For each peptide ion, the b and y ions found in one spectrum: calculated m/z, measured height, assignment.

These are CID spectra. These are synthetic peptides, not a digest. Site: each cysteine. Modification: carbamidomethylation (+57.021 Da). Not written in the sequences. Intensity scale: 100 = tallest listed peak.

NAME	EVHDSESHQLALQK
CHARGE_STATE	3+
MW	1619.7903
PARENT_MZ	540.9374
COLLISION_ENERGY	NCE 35
- [628.318,100] y11(2+)
- [696.847,74] y12(2+)
- [697.279,74] b6
- [572.377,57] y5
- [570.804,42] y10(2+)
- [700.435,37] y6
- [459.293,23] y4
- [737.850,17] b13(2+)
- [673.820,13] b12(2+)
- [419.251,13] y7(2+)
- [525.218,11] b9(2+)
- [461.188,9] b8(2+)
- [388.255,7] y3
- [366.177,7] b3
- [617.278,5] b11(2+)
- [581.760,5] b10(2+)
- [527.288,4] y9(2+)
- [481.204,4] b4
- [349.143,4] b6(2+)
- [275.171,3] y2
- [350.721,3] y6(2+)
- [568.236,3] b5
- [183.592,2] b3(2+)
- [229.118,2] b2
- [837.494,2] y7
- [784.311,1] b7
- [921.370,1] b8
- [924.526,1] y8
- [1140.601,1] y10
- [241.106,1] b4(2+)
- [230.150,1] y4(2+)
- [1162.512,1] b10
- [1049.428,1] b9
- [1233.549,1] b11
- [1346.634,1] b12
- [147.113,1] y1
- [1053.569,1] y9
- [194.631,1] y3(2+)
- [392.659,1] b7(2+)

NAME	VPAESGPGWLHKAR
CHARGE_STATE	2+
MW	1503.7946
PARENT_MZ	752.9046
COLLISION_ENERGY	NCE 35
- [703.370,100] y13(2+)
- [964.548,32] y8
- [1108.601,27] y10
- [1021.569,26] y9
- [511.288,25] y9(2+)
- [511.310,25] y4
- [624.394,19] y5
- [554.804,19] y10(2+)
- [654.844,19] y12(2+)
- [619.325,13] y11(2+)
- [1308.681,11] y12
- [374.251,8] y3
- [1131.558,7] b11
- [1237.644,7] y11
- [810.473,7] y6
- [1259.653,6] b12
- [397.208,6] b4
- [246.156,5] y2
- [994.499,5] b10
- [482.777,4] y8(2+)
- [541.262,3] b6
- [881.415,3] b9
- [695.336,3] b8
- [484.240,3] b5
- [1330.690,3] b13
- [867.495,3] y7
- [665.849,2] b13(2+)
- [638.314,1] b7
- [566.283,1] b11(2+)
- [1405.734,1] y13
- [630.330,1] b12(2+)
- [268.166,1] b3
- [434.251,1] y7(2+)

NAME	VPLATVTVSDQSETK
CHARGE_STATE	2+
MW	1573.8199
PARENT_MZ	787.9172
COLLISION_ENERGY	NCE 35
- [994.469,100] y9
- [738.383,43] y14(2+)
- [1194.585,40] y11
- [1093.537,35] y10
- [893.421,33] y8
- [464.235,24] y4
- [1265.622,21] y12
- [592.294,18] y5
- [581.366,17] b6
- [707.321,17] y6
- [794.353,16] y7
- [482.297,14] b5
- [682.413,10] b7
- [1378.706,9] y13
- [983.541,9] b10
- [381.250,9] b4
- [547.272,4] y10(2+)
- [1327.674,3] b13
- [248.160,3] y2
- [1111.599,3] b11
- [310.213,3] b3
- [868.514,2] b9
- [1198.631,2] b12
- [377.203,2] y3
- [1428.722,1] b14
- [781.482,1] b8
- [633.315,1] y12(2+)
- [1475.759,1] y14
- [597.796,1] y11(2+)
- [447.214,1] y8(2+)

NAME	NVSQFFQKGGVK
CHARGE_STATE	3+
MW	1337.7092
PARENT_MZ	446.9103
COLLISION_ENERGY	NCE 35
- [563.306,100] y10(2+)
- [214.119,7] b2
- [519.790,2] y9(2+)
- [612.840,2] y11(2+)
- [429.209,1] b4
- [455.761,1] y8(2+)
- [382.227,1] y7(2+)
- [301.151,1] b3
- [723.346,1] b6
- [616.378,1] y6
- [596.809,1] b11(2+)
- [576.278,1] b5
- [360.224,1] y4
- [547.275,1] b10(2+)
- [488.319,1] y5
- [147.113,1] y1
- [308.692,1] y6(2+)
- [763.446,1] y7
- [518.764,1] b9(2+)
- [910.515,1] y8
- [246.181,1] y2
- [490.253,1] b8(2+)
- [1093.542,1] b10
- [979.500,1] b8
- [303.203,1] y3
- [152.105,1] y3(2+)
- [851.405,1] b7

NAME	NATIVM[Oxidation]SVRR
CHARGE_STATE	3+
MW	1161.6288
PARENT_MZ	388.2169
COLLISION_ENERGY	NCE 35
- [382.216,100] y6(2+)
- [489.282,65] y8(2+)
- [438.758,17] y7(2+)
- [186.087,9] b2
- [524.800,8] y9(2+)
- [175.119,3] y1
- [517.320,3] y4
- [287.135,3] b3
- [499.287,3] b5
- [332.682,2] y5(2+)
- [494.766,2] b9(2+)
- [259.164,1] y4(2+)
- [646.323,1] b6
- [331.220,1] y2
- [400.219,1] b4
- [430.288,1] y3
- [166.114,1] y2(2+)
- [733.355,1] b7
- [664.356,1] y5

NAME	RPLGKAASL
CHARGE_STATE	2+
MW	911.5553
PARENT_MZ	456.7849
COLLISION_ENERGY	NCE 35
- [694.436,100] b7
- [391.238,76] b8(2+)
- [347.722,75] b7(2+)
- [219.134,71] y2
- [552.362,66] b5
- [623.399,57] b6
- [756.461,43] y8
- [424.267,31] b4
- [367.245,26] b3
- [254.161,25] b2
- [312.203,21] b6(2+)
- [546.325,10] y6
- [378.734,8] y8(2+)
- [290.171,7] y3
- [781.468,7] b8
- [132.102,5] y1
- [361.208,5] y4
- [659.409,5] y7
- [489.303,3] y5
- [276.684,1] b5(2+)
- [273.666,1] y6(2+)
- [330.208,1] y7(2+)
- [245.155,1] y5(2+)

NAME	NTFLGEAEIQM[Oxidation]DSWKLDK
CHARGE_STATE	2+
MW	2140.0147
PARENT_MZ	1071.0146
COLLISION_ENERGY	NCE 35
- [776.430,100] y6
- [963.469,90] y16(2+)
- [1665.779,90] y14
- [1279.635,89] y10
- [1479.715,81] y12
- [889.935,75] y15(2+)
- [1408.678,74] y11
- [1166.551,69] y9
- [975.478,53] b9
- [833.393,46] y14(2+)
- [891.457,34] y7
- [862.394,29] b8
- [375.224,29] y3
- [1365.599,27] b12
- [503.319,27] y4
- [363.166,25] b3
- [997.962,24] b17(2+)
- [1013.993,22] y17(2+)
- [1778.863,22] y15
- [1103.537,20] b10
- [1608.757,19] y13
- [689.398,19] y5
- [1766.805,17] b15
- [1994.916,14] b17
- [1638.710,14] b14
- [940.448,13] b16(2+)
- [1879.890,13] b16
- [1250.572,13] b11
- [733.352,12] b7
- [476.250,11] b4
- [662.314,9] b6
- [1452.631,9] b13
- [740.361,7] y12(2+)
- [804.882,5] y13(2+)
- [533.272,5] b5
- [1925.931,3] y16
- [704.842,3] y11(2+)
- [640.321,1] y10(2+)

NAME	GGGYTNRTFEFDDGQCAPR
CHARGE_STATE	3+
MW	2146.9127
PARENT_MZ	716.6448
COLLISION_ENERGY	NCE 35
- [673.294,100] b12(2+)
- [503.239,88] y4
- [615.781,85] b11(2+)
- [823.348,83] b15(2+)
- [907.400,80] y15(2+)
- [803.346,76] y7
- [688.320,73] y6
- [918.373,73] y8
- [903.363,63] b16(2+)
- [272.172,53] y2
- [533.225,52] y9(2+)
- [1083.485,44] b10
- [730.807,44] b13(2+)
- [542.246,43] b10(2+)
- [1065.442,37] y9
- [343.209,34] y3
- [856.876,29] y14(2+)
- [597.746,28] y10(2+)
- [954.443,28] b9
- [759.318,27] b14(2+)
- [631.298,26] y5
- [671.280,25] y11(2+)
- [807.374,18] b8
- [706.327,18] b7
- [1194.484,15] y10
- [477.725,15] b9(2+)
- [459.690,14] y8(2+)
- [987.408,11] b18(2+)
- [1230.554,10] b11
- [721.804,10] y12(2+)
- [988.931,9] y16(2+)
- [344.663,9] y6(2+)
- [799.854,9] y13(2+)
- [402.177,8] y7(2+)
- [1345.581,6] b12
- [335.135,5] b4
- [436.183,5] b5
- [1017.442,4] y17(2+)
- [550.226,3] b6
- [1517.629,2] b14
- [1460.608,2] b13
- [404.191,2] b8(2+)
- [316.153,2] y5(2+)
- [1341.553,1] y11
- [353.667,1] b7(2+)
- [1645.688,1] b15
- [252.123,1] y4(2+)

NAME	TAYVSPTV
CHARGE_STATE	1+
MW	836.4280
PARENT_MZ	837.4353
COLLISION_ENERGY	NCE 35
- [522.256,100] b5
- [403.219,83] y4
- [316.187,75] y3
- [665.350,35] y6
- [720.356,31] b7
- [502.287,19] y5
- [619.309,11] b6
- [336.155,9] b3
- [435.224,9] b4
- [736.388,1] y7